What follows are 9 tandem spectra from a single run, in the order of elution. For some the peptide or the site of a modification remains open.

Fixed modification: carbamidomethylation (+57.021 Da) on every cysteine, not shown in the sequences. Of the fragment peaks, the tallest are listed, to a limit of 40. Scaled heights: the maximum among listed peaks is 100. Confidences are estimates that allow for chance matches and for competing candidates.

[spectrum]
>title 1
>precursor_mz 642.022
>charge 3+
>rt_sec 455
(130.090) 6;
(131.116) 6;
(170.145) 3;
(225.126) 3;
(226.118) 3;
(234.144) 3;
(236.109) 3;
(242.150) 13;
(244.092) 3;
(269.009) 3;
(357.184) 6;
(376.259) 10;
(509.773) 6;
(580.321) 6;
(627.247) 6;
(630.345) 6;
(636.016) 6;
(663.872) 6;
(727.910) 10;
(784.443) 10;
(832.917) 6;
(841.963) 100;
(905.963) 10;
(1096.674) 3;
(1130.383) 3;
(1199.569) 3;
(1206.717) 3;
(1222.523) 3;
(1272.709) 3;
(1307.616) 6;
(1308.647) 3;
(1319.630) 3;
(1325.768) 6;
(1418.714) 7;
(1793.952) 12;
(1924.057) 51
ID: IQDLETQQKDHLVTKK
Confidence: 90%
Lower-ranked matches: none
Modified residues: none | Cleavages seen: 7 of 15 | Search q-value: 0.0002
Peaks accounted for:
ion	m/z
y1-NH3	130.090
b2-NH3	225.126
b2	242.150
b3	357.184
y3	376.259
precursor-H2O^3	636.016
y12^2	727.910
y13^2	784.443
y14^2	841.963
y9	1096.674
b10	1199.569
y10-H2O	1206.717
b11-NH3	1319.630
y11	1325.768
y15-NH3	1793.952
precursor	1924.057

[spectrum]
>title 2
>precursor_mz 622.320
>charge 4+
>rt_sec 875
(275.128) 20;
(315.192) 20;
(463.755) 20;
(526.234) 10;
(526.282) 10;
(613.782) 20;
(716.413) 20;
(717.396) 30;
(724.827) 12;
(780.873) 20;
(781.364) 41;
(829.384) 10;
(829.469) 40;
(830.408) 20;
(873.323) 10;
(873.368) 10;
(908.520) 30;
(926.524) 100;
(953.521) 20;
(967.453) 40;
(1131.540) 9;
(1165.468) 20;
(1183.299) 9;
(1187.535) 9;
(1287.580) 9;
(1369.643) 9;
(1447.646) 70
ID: HHVVEEKVGDSDDIPLSPGQSIK
Confidence: 60%
Lower-ranked matches: none
Peaks accounted for:
ion	m/z
b2	275.128
b14^2	780.873
b15^2	829.384
y8	829.469
y9-H2O	908.520
y9	926.524
b13	1447.646

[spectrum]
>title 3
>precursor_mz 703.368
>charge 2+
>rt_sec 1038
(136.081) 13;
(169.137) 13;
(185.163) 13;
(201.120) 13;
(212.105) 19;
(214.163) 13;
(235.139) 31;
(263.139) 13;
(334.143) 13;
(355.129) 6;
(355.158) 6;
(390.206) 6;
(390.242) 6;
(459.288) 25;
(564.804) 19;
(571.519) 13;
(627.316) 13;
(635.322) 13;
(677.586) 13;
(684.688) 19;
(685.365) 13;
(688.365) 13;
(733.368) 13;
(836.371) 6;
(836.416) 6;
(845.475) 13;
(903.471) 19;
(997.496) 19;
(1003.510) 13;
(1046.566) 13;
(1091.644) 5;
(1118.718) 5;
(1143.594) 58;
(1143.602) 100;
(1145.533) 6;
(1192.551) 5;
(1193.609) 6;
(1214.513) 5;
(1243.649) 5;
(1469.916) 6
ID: YVPNSASIDQAIK
Confidence: 90%
Lower-ranked matches: none
Modified residues: none | Cleavages seen: 3 of 12 | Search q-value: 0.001
Peaks accounted for:
ion	m/z
b2	263.139
y4	459.288
y8	845.475
y11	1143.602

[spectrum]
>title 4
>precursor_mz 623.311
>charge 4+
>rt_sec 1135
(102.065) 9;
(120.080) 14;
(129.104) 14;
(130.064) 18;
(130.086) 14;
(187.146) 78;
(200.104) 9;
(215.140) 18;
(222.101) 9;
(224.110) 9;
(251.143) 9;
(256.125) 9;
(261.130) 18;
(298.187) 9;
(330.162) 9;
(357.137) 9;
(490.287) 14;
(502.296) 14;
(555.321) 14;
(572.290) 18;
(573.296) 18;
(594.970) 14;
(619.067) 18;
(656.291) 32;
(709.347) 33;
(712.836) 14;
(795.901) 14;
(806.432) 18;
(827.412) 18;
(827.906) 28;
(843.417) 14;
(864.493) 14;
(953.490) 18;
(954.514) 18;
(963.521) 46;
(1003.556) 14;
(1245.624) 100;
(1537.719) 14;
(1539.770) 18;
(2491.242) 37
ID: TNAERHPEFDNLLFHNAHLSK
Confidence: 90%
Lower-ranked matches: none
Modified residues: none | Cleavages seen: 7 of 20 | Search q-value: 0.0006
Peaks accounted for:
ion	m/z
imm. F	120.080
y1-H2O	129.104
y1-NH3	130.086
y5	555.321
b5	572.290
precursor-NH3^4	619.067
b11^2	656.291
b6	709.347
b12^2	712.836
y7	806.432
y8	953.490
precursor^2	1245.624
b13	1537.719

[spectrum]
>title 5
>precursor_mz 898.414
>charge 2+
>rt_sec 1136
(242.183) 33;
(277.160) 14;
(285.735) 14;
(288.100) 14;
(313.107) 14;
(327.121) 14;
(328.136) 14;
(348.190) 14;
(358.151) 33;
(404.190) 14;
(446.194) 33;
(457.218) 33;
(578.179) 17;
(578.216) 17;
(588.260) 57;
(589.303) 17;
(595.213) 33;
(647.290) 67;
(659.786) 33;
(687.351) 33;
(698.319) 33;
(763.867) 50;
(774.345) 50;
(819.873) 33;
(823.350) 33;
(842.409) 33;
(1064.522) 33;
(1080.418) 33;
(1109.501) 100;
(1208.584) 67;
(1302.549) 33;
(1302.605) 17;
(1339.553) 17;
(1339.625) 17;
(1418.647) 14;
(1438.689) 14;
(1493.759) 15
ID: GHYVMVSPGYAMVNDR
Confidence: 90%
Lower-ranked matches: none
Modified residues: none | Cleavages seen: 7 of 15 | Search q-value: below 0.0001
Peaks accounted for:
ion	m/z
b3	358.151
y3	404.190
b4	457.218
b5	588.260
b12^2	647.290
b7	774.345
y10	1109.501
y11	1208.584
y12	1339.625
y13	1438.689

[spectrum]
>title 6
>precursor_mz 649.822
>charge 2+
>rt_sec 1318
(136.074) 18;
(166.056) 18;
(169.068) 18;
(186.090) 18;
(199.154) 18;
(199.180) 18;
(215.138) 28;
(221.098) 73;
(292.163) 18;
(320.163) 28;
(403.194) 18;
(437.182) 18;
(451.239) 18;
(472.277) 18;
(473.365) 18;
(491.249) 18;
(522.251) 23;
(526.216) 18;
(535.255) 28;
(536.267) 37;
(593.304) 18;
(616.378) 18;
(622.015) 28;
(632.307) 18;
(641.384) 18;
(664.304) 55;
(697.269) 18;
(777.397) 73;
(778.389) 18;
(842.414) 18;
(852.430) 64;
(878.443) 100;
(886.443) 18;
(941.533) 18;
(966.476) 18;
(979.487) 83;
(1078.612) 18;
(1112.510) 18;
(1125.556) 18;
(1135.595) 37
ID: YGVTTLESCLR
Confidence: 99%
Lower-ranked matches: none
Modified residues: only the fixed ones | Cleavages seen: 5 of 10 | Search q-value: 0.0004
Peaks accounted for:
ion	m/z
imm. Y	136.074
a3	292.163
b3	320.163
b4-H2O	403.194
b5	522.251
y5	664.304
y6	777.397
y7	878.443
y8	979.487
y10	1135.595

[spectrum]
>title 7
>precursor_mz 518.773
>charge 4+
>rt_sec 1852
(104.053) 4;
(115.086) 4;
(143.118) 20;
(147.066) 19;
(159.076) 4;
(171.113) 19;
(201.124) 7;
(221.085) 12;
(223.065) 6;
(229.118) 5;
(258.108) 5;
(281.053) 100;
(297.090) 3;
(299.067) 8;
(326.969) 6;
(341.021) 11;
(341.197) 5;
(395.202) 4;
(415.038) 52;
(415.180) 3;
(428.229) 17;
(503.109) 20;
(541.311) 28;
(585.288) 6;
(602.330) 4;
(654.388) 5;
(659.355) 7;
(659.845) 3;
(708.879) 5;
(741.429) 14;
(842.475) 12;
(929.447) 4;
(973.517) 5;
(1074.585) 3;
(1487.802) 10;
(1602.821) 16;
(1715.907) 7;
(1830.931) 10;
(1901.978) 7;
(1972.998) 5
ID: VAADLDAVDKTMTSILSGHK
Confidence: 99%
Lower-ranked matches: none
Modified residues: none | Cleavages seen: 15 of 19 | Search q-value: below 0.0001
Peaks accounted for:
ion	m/z
imm. M	104.053
a2	143.118
b2	171.113
internal SI	201.124
internal DL	229.118
internal AAD	258.108
y3	341.197
y4	428.229
y5	541.311
b6	585.288
y6	654.388
y12^2	659.355
y13^2	708.879
y7	741.429
y8	842.475
y9	973.517
y14	1487.802
y15	1602.821
y16	1715.907
y17	1830.931
y18	1901.978
y19	1972.998

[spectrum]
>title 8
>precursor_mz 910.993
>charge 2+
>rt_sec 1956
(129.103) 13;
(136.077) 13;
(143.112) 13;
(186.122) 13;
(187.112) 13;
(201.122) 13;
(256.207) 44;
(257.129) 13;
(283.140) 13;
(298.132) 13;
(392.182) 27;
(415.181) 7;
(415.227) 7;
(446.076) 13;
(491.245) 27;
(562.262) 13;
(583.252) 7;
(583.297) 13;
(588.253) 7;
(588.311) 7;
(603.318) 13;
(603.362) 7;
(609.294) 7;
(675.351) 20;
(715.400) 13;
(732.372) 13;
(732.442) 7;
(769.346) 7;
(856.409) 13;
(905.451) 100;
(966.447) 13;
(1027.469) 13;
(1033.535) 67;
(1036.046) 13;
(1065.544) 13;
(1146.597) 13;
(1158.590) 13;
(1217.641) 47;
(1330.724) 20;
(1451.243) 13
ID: LDYVLALKPEDFLER
Confidence: 90%
Lower-ranked matches: none
Modified residues: none | Cleavages seen: 6 of 14 | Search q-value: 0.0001
Peaks accounted for:
ion	m/z
imm. Y	136.077
a2	201.122
b3	392.182
b4	491.245
y12^2	715.400
y7	905.451
y8	1033.535
y9	1146.597
y10	1217.641
y11	1330.724

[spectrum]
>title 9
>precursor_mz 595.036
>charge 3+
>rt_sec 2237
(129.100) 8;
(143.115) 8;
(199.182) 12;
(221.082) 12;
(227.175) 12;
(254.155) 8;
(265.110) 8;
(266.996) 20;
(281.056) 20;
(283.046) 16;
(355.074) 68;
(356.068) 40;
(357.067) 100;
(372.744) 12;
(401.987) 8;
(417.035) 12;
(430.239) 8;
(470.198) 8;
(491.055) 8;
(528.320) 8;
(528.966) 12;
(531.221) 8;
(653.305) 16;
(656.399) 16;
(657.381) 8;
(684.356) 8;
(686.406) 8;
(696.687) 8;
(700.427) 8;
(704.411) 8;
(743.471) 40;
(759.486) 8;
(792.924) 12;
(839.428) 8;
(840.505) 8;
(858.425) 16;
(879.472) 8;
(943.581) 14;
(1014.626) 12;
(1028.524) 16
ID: LISTLQIASIPISIVSK
Confidence: 90%
Lower-ranked matches: none
Modified residues: none | Cleavages seen: 5 of 16 | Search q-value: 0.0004
Peaks accounted for:
ion	m/z
a2	199.182
b2	227.175
b6	656.399
y7	743.471
b8	840.505
y9	943.581
y10	1014.626

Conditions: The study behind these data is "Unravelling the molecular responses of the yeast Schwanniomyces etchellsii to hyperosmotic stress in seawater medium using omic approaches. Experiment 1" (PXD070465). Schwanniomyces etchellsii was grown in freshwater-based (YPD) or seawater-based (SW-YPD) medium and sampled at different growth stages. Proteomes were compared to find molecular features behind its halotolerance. The sample: organism: Schwanniomyces etchellsii; strain: CECT 11406; material: yeast cells. The peptides result from digestion with trypsin. The instrument was TripleTOF 6600+.